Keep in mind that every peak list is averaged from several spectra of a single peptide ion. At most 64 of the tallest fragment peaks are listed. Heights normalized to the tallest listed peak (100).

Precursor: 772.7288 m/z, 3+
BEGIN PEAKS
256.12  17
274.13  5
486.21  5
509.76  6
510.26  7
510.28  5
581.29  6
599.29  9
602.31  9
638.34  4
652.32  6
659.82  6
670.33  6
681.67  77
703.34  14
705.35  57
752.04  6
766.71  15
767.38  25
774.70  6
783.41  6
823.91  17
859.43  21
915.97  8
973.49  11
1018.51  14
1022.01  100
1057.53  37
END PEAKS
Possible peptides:
  TTAPDLALQSN(+0.98)GKPGGVFDAVEK - 0.99
Modified residues: deamidation on N11
Chemical formula: C101H162N26O36
Monoisotopic mass: 2315.1645 Da
Order not shown by the fragments: G12-K13, P14-K23
Explained peaks:
1018.51  y10
509.76  y10++
602.31  y12++
659.82  y13++
703.34  y14++
767.38  y15++
823.91  y16++
859.43  y17++
915.97  y18++
973.49  y19++
1022.01  y20++
681.67  y20+++
1057.53  y21++
705.35  y21+++
274.13  b3
486.21  b5
599.29  b6
670.33  b7
783.41  b8
256.12  b3-H2O
581.29  b6-H2O
652.32  b7-H2O
766.71  precursor-H2O+++
510.28  internal PDLAL
638.34  internal PDLALQ
510.26  y10++ isotope

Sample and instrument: Sample: Zea mays. Spectra were acquired by CID fragmentation.